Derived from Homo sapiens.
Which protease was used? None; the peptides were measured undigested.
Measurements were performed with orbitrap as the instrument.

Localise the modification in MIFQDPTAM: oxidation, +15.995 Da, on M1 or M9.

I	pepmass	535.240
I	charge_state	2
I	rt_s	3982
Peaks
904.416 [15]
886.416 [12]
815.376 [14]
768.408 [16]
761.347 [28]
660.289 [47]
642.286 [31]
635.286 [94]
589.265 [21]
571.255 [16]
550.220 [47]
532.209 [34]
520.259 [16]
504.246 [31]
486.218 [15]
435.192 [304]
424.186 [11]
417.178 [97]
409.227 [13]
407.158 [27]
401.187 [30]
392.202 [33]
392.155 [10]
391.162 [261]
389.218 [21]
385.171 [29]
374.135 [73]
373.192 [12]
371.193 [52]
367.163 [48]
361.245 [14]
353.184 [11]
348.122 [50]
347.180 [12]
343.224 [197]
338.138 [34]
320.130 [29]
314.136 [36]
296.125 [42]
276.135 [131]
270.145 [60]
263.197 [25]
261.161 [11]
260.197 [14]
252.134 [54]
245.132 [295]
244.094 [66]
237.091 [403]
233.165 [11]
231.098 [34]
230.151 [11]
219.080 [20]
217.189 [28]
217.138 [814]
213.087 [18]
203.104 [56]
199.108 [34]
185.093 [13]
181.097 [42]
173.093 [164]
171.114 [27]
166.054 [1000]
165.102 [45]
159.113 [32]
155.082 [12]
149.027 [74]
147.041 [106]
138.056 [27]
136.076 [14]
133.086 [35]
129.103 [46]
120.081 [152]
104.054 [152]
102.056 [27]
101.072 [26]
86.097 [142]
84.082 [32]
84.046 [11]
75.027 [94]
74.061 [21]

M9 bears the modification, and the peptide is MIFQDPTAM[+15.9949]. The ions y1 at 166.054, y2 at 237.091 and y4 at 435.192 fit M9 and not M1.

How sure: confident, 99%
Identified fragments:
m/z 166.054: y1
m/z 217.138: a2
m/z 237.091: y2
m/z 435.192: y4
m/z 245.132: b2
m/z 391.162: FQD internal
m/z 173.093: y2-CH4SO
m/z 104.054: Imm-M
m/z 120.081: Imm-F
m/z 86.097: Imm-L/I
m/z 276.135: FQ internal
m/z 417.178: y4-H2O
m/z 635.286: b5
m/z 244.094: QD internal
m/z 270.145: PTA internal
m/z 252.134: PTA-H2O internal
m/z 371.193: y4-CH4SO
m/z 550.220: y5
m/z 296.125: DPT-H2O internal
m/z 181.097: PT-H2O internal
m/z 314.136: DPT internal
m/z 338.138: y3
m/z 532.209: y5-H2O
m/z 199.108: PT internal
m/z 392.202: b3
m/z 504.246: IFQD internal
m/z 385.171: DPTA internal
m/z 320.130: y3-H2O
m/z 761.347: y7-CH4SO
m/z 171.114: PT-CO internal
m/z 102.056: y1-CH4SO
m/z 101.072: Imm-Q
m/z 389.218: IFQ internal
m/z 74.061: Imm-T
m/z 219.080: y2-H2O
m/z 213.087: DP internal
m/z 520.259: b4
m/z 486.218: y5-CH4SO
m/z 904.416: b8
m/z 815.376: b7-H2O
m/z 185.093: DP-CO internal
m/z 886.416: b8-H2O
m/z 84.046: Imm-Q-NH3
m/z 261.161: IF internal
m/z 233.165: IF-CO internal